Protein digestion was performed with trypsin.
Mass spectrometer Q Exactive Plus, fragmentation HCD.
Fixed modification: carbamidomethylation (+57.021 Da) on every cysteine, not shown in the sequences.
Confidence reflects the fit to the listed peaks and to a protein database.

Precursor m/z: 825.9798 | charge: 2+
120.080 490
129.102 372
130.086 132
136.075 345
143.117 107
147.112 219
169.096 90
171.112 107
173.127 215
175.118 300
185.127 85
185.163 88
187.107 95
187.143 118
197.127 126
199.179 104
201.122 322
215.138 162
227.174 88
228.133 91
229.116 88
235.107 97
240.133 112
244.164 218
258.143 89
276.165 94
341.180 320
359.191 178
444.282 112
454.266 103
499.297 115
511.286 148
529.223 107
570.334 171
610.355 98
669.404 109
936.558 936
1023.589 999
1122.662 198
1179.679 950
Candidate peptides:
1. TLSGIGVSPGLVAGPVAR	high
Molecular formula: C73H127N21O22; Mass error: -0.9 ppm; Explained intensity: 70%; Residues the ladder does not order: T1-L2, S3-G4, P9-L11, G14-A17
Fragment matches:
120.080 490 n/a
129.102 372 n/a
130.086 132 n/a
136.075 345 n/a
143.117 107 GI-CO internal
147.112 219 n/a
169.096 90 VS-H2O internal
171.112 107 GI internal
173.127 215 LS-CO internal
175.118 300 y1
185.127 85 n/a
185.163 88 n/a
187.107 95 VS internal
187.143 118 a2
197.127 126 b2-H2O
199.179 104 n/a
201.122 322 LS internal
215.138 162 b2
227.174 88 n/a
228.133 91 GIG internal
229.116 88 n/a
235.107 97 n/a
240.133 112 LSG-H2O internal
244.164 218 n/a
258.143 89 LSG internal
276.165 94 n/a
341.180 320 b4-H2O
359.191 178 b4
444.282 112 n/a
454.266 103 b5-H2O
499.297 115 y5
511.286 148 b6-H2O
529.223 107 n/a
570.334 171 y6
610.355 98 b7-H2O
669.404 109 y7
936.558 936 y10
1023.589 999 y11
1122.662 198 y12
1179.679 950 y13